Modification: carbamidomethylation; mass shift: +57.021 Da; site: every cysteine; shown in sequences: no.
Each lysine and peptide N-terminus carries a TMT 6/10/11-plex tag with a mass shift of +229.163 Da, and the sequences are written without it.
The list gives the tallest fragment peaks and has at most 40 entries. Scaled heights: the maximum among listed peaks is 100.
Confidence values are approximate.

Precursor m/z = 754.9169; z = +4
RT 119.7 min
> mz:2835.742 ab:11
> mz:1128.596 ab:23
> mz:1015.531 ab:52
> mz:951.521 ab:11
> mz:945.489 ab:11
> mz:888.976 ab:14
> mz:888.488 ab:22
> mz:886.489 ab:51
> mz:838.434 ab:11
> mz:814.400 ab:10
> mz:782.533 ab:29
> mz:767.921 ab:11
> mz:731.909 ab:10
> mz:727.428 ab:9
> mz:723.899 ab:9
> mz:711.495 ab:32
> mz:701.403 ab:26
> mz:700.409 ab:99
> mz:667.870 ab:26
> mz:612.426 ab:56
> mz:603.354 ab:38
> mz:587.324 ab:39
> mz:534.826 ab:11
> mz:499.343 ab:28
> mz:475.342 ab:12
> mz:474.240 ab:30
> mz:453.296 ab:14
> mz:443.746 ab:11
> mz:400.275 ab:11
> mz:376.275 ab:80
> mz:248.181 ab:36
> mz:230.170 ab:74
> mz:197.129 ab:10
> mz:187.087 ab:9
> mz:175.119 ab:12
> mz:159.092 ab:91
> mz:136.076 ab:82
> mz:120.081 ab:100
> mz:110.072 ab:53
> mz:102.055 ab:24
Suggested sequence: EDLIWELLNQAQEHYGKDK [0.99]
Error: +3.7 ppm | Explained intensity: 62% | Protein: Serotransferrin (TF, A0ABI7XZV6) | Position in protein: 284-302 | Protein's organism: Felis catus | Measured neutral mass: 3015.638 Da | Residues whose order the peaks leave open: E1-D2, N9-A11, G16-D18
Annotated peaks:
m/z 376.275: y1 +K
m/z 453.296: y4^2 +GKD
m/z 534.826: y5^2 +Y
m/z 603.354: y6^2 +H
m/z 667.870: y7^2 +E
m/z 731.909: y8^2 +Q
m/z 888.488: y11^2 +NQA
m/z 474.240: b2 +ED
m/z 587.324: b3 +L
m/z 700.409: b4 +I
m/z 886.489: b5 +W
m/z 1015.531: b6 +E
m/z 102.055: imm E
m/z 110.072: imm H
m/z 136.076: imm Y
m/z 159.092: imm W
m/z 230.170: tag ion

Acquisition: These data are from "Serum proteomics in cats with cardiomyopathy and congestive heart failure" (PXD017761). The sample was prepared from Felis catus. The sample: material: serum. Digest: trypsin. Recorded on Q Exactive.